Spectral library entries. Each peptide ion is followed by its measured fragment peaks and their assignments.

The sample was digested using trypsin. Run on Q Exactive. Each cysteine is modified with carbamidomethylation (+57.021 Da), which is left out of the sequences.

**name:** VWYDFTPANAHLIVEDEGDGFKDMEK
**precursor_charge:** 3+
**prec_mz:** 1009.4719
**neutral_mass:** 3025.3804
251.150: 5 <internal HL>
258.160: 42 <a2>
279.098: 9 <internal YD>
283.141: 8 <internal PAN>
286.155: 47 <b2>
296.197: 5
322.155: 7
354.179: 7 <internal PANA>
407.197: 8 <y3>
426.165: 8 <internal YDF>
448.151: 7
463.241: 8
465.176: 8 <internal WYD>
491.236: 15 <internal PANAH>
522.223: 15 <y4>
564.246: 5 <b4>
604.321: 26 <internal PANAHL>
650.317: 11 <y5>
717.406: 17
730.419: 6
797.387: 5 <y6>
816.472: 6
854.408: 48 <y7>
956.491: 5
967.462: 5
1005.465: 7
1017.444: 6
1026.458: 18 <y9>
1031.510: 7
1106.513: 17 <b20-H2O(2+)>
1130.516: 7
1150.540: 5
1155.498: 19 <y10>
1193.655: 6
1205.582: 10
1206.565: 5
1226.589: 7
1232.568: 15
1270.520: 16 <y11>
1281.651: 7
1289.599: 5 <y23(2+)>
1290.089: 10
1336.619: 11
1337.606: 9
1362.628: 10 <y24-NH3(2+)>
1363.602: 10
1399.570: 19 <y12>
1401.565: 6
1436.639: 6
1437.667: 38
1498.634: 35 <y13>
1545.558: 7
1549.732: 5
1611.714: 17 <y14>
1612.731: 31 <y14 M+1>
1664.778: 8
1724.818: 12 <y15>
1725.804: 14
1861.861: 19 <y16>
1932.891: 5 <y17>
2198.021: 11 <y20-NH3>
2215.026: 100 <y20>
2316.076: 24 <y21>
2741.260: 41 <y24>
Match confidence: 99%